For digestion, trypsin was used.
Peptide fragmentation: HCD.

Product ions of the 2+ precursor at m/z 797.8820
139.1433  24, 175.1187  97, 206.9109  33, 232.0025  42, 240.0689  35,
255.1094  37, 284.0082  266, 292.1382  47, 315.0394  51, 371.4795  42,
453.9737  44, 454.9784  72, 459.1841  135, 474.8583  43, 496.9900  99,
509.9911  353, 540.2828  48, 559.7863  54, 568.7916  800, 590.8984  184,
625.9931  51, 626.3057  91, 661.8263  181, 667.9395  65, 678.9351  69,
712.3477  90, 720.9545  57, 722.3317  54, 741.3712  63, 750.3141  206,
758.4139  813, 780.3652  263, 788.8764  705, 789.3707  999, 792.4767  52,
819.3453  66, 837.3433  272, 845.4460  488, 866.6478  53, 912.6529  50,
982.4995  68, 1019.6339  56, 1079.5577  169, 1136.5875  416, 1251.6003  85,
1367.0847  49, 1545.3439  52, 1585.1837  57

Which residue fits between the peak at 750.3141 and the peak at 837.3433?
Observed difference: 87.0292. Matching residue: serine (S). Residue mass: 87.0320.

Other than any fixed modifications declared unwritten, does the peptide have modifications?
No, nothing to report.

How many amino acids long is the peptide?
Peptide length = 16 residues.

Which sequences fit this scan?
NGTADGPHSPTSQVAR
Estimated probability: 0.99

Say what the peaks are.
175.12: y1
758.41: y7
845.45: y8
982.50: y9
1079.56: y10
540.28: y10(2+)
1136.59: y11
568.79: y11(2+)
1251.60: y12
626.31: y12(2+)
661.83: y13(2+)
712.35: y14(2+)
459.18: b5
750.31: b8
837.34: b9
559.79: y11-H2O(2+)
255.11: b3-H2O
788.88: parent-H2O(2+)
789.37: parent-NH3(2+)
292.14: int. GPH

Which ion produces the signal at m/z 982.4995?
The ion observed at m/z 982.4995 is y9. It represents the last 9 residues (HSPTSQVAR), charge 1+.

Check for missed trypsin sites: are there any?
No missed sites.

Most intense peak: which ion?
The signal at m/z 789.3707 is annotated parent-NH3(2+): the whole peptide after loss of ammonia.